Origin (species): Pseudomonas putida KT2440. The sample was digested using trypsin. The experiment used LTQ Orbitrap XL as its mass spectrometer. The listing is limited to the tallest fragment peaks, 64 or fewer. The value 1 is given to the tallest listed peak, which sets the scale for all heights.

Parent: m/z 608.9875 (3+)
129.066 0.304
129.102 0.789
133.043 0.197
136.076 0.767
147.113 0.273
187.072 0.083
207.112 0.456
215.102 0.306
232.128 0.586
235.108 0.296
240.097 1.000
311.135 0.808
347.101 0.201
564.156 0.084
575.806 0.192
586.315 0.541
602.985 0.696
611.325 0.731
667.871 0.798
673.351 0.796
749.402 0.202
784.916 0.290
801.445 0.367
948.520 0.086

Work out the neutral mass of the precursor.
Result 1823.941 Da; calc: (m/z − 1.00728) × 3.

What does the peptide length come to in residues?
A total of 16 residues.

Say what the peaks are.
* 147.113 = y1 +K
* 586.315 = y5
* 673.351 = y6 +S
* 801.445 = y7 +K
* 948.520 = y8 +F
* 575.806 = y10++ +TT
* 611.325 = y11++ +A
* 667.871 = y12++ +L
* 749.402 = y13++ +Y
* 784.916 = y14++ +A
* 129.102 = y1-H2O
* 240.097 = b2-NH3
* 311.135 = b3-NH3
* 602.985 = precursor-H2O+++
* 207.112 = internal AY-CO
* 235.108 = internal AY
* 136.076 = Imm-Y

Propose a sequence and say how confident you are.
{"QQAYLATTFKSPENVK": "99%"}